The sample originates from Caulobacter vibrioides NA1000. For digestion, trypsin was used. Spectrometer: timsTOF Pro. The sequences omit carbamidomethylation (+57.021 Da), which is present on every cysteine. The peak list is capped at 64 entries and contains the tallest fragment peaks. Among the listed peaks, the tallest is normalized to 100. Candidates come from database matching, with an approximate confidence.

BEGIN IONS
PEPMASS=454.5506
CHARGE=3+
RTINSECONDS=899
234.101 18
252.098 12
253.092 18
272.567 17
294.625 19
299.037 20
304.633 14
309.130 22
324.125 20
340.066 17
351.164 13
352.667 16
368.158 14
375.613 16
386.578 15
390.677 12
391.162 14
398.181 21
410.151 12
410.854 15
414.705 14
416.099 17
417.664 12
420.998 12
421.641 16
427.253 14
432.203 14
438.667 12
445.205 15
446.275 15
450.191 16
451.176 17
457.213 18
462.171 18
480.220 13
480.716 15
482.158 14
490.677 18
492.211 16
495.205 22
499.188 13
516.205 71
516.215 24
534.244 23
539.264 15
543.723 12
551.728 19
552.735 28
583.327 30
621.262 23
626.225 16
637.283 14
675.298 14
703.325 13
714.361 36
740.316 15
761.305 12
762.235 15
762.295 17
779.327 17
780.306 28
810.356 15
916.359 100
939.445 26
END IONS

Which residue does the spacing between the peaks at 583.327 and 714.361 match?
The gap equals 131.034 and corresponds to methionine (M), which has a residue mass of 131.040.

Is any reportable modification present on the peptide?
No modifications to list.

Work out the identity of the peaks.
234.101 -> b3-H2O, 309.130 -> b4, 414.705 -> y7++, 516.205 -> b10++, 534.244 -> b6, 551.728 -> b11++, 583.327 -> y5, 714.361 -> y6, 761.305 -> b8-H2O, 762.295 -> b8-NH3, 779.327 -> b8, 939.445 -> y8-NH3

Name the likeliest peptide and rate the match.
GGHGPQNMHDAIK
Match probability: 99%